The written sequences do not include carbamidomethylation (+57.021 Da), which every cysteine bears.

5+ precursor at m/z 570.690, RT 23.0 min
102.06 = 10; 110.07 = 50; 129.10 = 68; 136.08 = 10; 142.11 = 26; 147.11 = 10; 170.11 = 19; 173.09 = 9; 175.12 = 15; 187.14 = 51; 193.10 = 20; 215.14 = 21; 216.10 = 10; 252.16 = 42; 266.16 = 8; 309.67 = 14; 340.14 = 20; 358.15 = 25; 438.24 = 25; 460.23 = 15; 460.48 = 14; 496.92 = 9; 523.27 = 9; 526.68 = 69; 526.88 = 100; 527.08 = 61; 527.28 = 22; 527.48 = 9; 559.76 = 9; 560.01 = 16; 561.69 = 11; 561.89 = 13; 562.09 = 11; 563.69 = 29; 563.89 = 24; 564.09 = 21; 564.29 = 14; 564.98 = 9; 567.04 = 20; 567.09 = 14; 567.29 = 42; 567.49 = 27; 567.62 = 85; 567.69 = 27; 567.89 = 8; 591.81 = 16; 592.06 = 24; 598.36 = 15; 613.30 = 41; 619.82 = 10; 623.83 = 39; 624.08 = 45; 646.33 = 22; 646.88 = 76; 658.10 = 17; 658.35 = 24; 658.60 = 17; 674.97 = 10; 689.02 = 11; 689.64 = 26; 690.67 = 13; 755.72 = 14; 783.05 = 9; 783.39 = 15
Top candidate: GYHKVSLQVHPDRVGEGDKEDATRR
Probability correct: 90%
Modified residues: none | Elemental formula: C120H193N41O40 | Calculated mass: 2848.4329 Da | Matched intensity: 51% | Source protein: DnaJ homolog subfamily C member 9 (DNAJC9, Q8WXX5) | Position in protein: 34-58 | Organism: Homo sapiens
Marked peaks:
526.88	y23^5 iso1
567.62	y15+++
526.68	y23^5
527.08	y23^5 iso2
110.07	Imm-H
252.16	y4++
567.29	p-NH3^5
613.30	y16+++
567.49	p-NH3^5 iso1
567.69	p-NH3^5 iso2
438.24	y7++
358.15	b3
527.28	y23^5 iso3
646.33	y17+++
340.14	b3-H2O
193.10	a2
175.12	y1
783.39	b21+++ iso1
309.67	y5++
567.09	p-H2O^5
755.72	y20+++
689.02	y18+++
136.08	Imm-Y
102.06	Imm-E
496.92	y13+++
783.05	b21+++
567.89	p-NH3^5 iso3

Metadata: organism=Homo sapiens. Sample conditions: strain: K562; material: cytoplasmic fraction; extract: total protein; method: nanoLC-MS/MS Q Exactive Plus, data-dependent; fraction: unfractionated. Enzymatic digestion was performed using trypsin. The peptide ions were fragmented by HCD.